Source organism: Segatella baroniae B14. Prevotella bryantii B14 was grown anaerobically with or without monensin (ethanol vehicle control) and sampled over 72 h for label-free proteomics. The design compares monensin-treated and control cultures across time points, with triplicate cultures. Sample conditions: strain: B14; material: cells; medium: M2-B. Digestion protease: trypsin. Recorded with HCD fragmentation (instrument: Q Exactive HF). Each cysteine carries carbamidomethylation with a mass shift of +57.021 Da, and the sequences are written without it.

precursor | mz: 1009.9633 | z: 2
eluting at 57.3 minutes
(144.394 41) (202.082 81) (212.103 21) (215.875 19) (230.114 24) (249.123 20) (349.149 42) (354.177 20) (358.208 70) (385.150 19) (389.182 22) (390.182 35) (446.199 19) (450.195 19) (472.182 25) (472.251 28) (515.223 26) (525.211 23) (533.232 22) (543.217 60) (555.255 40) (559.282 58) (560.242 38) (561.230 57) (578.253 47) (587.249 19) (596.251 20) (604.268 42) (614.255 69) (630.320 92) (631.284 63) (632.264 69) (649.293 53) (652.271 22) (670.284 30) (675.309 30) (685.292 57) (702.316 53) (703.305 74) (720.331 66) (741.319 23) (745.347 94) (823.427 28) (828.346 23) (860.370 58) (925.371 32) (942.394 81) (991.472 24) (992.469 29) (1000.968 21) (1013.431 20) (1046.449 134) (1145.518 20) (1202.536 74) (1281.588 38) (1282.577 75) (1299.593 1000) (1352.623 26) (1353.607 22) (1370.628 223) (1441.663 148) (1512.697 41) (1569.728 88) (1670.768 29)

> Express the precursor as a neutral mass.
First m/z − 1.00728, then × 2: 2017.912 Da.

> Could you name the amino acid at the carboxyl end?
Lysine [K].

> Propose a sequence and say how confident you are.
SNFTGAAAPGVWDDASNPNK
How sure: 0.99
Competing matches: none in contention

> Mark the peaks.
y3 = 358.208, y4 = 472.251, y5 = 559.282, y6 = 630.320, y7 = 745.347, y8 = 860.370, y9 = 1046.449, y10 = 1145.518, y11 = 1202.536, y12 = 1299.593, y13 = 1370.628, y14 = 1441.663, y15 = 1512.697, y16 = 1569.728, y17 = 1670.768, b2 = 202.082, b3 = 349.149, b4 = 450.195, b6 = 578.253, b7 = 649.293, b8 = 720.331, y12-H2O = 1281.588, y12-NH3 = 1282.577, y13-H2O = 1352.623, y13-NH3 = 1353.607, b6-H2O = 560.242, b6-NH3 = 561.230, b7-H2O = 631.284, b7-NH3 = 632.264, b8-H2O = 702.316, b8-NH3 = 703.305, p-H2O²⁺ = 1000.968, internal NP = 212.103, internal TGA = 230.114, internal FT = 249.123, internal PGVWD = 555.255, internal PGVWDD = 670.284

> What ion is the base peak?
The annotation at m/z 1299.593 is y12, which stands for the last 12 residues (PGVWDDASNPNK), charge 1+.

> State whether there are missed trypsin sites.
It has none.

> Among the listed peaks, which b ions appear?
b2, b3, b4, b6, b7 and b8.

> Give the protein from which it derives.
Uncharacterized protein (PBR_1497, D8DTR3), residues 1364 to 1383.